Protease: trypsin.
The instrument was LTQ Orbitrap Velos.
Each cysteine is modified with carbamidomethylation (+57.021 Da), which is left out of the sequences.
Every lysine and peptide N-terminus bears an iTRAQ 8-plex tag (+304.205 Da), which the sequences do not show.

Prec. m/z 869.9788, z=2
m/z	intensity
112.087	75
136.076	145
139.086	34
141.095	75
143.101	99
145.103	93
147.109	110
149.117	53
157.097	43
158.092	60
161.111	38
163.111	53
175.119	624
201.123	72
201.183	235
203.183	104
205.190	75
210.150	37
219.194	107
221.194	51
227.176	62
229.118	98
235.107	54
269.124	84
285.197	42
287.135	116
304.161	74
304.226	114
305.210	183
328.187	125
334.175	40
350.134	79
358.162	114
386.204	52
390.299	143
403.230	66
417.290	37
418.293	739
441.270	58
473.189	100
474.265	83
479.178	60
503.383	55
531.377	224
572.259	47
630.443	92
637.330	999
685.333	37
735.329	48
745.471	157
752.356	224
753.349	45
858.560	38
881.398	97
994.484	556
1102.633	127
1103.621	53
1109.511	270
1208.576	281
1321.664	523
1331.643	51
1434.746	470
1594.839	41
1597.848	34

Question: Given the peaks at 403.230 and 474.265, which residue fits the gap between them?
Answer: Subtraction gives 71.035, which matches the residue mass of alanine (A) (71.037).

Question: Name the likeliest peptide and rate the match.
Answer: {"ILVDLEDYAVER": "almost certain, 99%"}

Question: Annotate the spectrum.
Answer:
112.09 imm. R-NH3
136.08 imm. Y
158.09 y1-NH3
175.12 y1
201.12 int. DL-CO
229.12 int. DL
235.11 int. YA
287.14 y2-NH3
304.16 y2
305.21 tag ion
328.19 int. LVD
334.18 int. YAV
350.13 int. DYA
358.16 int. DLE
386.20 y3-NH3
390.30 a1
403.23 y3
418.29 b1
441.27 int. LVDL
473.19 int. DLED
474.27 y4
479.18 int. EDYA
503.38 a2
531.38 b2
630.44 b3
637.33 y5
735.33 y6-NH3
745.47 b4
752.36 y6
858.56 b5
881.40 y7
994.48 y8
1102.63 b7
1109.51 y9
1208.58 y10
1321.66 y11